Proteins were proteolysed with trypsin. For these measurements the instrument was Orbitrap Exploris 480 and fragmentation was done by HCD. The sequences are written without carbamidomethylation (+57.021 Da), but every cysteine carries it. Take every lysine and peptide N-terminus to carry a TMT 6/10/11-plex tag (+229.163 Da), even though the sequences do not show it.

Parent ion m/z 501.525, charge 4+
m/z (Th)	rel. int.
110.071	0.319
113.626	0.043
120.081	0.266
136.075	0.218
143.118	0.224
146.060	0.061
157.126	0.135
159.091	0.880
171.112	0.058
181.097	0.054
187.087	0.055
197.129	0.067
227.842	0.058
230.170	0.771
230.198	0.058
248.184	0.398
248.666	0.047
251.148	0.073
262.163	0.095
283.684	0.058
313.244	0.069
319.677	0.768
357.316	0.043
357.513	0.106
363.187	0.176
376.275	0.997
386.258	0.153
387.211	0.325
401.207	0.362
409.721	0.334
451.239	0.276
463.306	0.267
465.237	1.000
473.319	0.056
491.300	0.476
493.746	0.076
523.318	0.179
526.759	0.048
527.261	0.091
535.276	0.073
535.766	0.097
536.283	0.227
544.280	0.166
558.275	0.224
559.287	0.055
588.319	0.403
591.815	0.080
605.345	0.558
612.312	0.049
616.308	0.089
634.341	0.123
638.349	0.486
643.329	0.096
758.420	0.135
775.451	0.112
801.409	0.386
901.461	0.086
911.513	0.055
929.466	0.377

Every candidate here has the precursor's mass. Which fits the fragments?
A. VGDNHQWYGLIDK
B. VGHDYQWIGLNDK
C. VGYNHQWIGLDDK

Pick B, VGHDYQWIGLNDK. The b and y ion matches total 3 for A, 15 for B and 3 for C.

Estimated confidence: confident, 99%
Fragment ions:
110.07  imm. H
136.08  imm. Y
143.12  int. IG-CO
159.09  imm. W
171.11  int. IG
230.17  cleaved tag
262.16  b(3) 2+
319.68  b(4) 2+
376.28  y(1)
386.26  b(2)
401.21  b(5) 2+
465.24  b(6) 2+
491.30  y(2)
523.32  b(3)
558.28  b(7) 2+
588.32  y(3)-NH3
605.35  y(3)
638.35  b(4)
643.33  b(9) 2+
758.42  y(5)-NH3
775.45  y(5)
801.41  b(5)
929.47  b(6)